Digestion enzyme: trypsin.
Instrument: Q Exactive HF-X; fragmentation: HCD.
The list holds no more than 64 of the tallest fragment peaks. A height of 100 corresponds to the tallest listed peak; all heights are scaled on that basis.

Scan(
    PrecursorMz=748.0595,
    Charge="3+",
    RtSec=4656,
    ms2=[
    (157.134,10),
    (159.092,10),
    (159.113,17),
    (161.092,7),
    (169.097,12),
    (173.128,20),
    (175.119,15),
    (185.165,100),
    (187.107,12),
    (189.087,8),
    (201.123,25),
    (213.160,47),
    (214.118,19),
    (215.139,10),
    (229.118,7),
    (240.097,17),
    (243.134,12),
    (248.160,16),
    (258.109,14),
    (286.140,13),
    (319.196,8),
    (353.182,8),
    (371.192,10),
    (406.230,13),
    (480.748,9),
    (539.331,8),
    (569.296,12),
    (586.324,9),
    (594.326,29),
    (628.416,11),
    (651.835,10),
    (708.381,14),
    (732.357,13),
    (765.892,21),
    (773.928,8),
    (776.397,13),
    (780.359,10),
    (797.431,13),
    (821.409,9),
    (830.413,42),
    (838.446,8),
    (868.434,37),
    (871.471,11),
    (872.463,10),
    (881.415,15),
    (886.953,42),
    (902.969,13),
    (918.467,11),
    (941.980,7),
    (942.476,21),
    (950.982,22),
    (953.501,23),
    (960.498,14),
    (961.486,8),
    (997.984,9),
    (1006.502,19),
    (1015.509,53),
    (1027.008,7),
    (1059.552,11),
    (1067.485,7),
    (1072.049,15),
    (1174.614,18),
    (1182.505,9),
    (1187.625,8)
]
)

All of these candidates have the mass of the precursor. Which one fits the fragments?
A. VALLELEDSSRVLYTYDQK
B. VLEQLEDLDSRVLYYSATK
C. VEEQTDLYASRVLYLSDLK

Selected: B, VLEQLEDLDSRVLYYSATK. The b and y ion matches total 1 for A, 16 for B and 2 for C.

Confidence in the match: 0.99
Annotated peaks:
185.165: a2
1015.509: y17 2+
213.160: b2
886.953: y15 2+
830.413: y14 2+
594.326: y10 2+
201.123: int DL-CO
950.982: y16 2+
765.892: y13 2+
942.476: y16-NH3 2+
1006.502: y17-H2O 2+
240.097: int EQ-H2O
248.160: y2
1072.049: y18 2+
258.109: int EQ
708.381: y12 2+
406.230: y4
732.357: y6
569.296: y5
243.134: int LE
215.139: int LE-CO
371.192: int LEQ
651.835: y11 2+
821.409: y14-H2O 2+
353.182: int LEQ-H2O
1187.625: y10
319.196: y3
941.980: y16-H2O 2+
229.118: int DL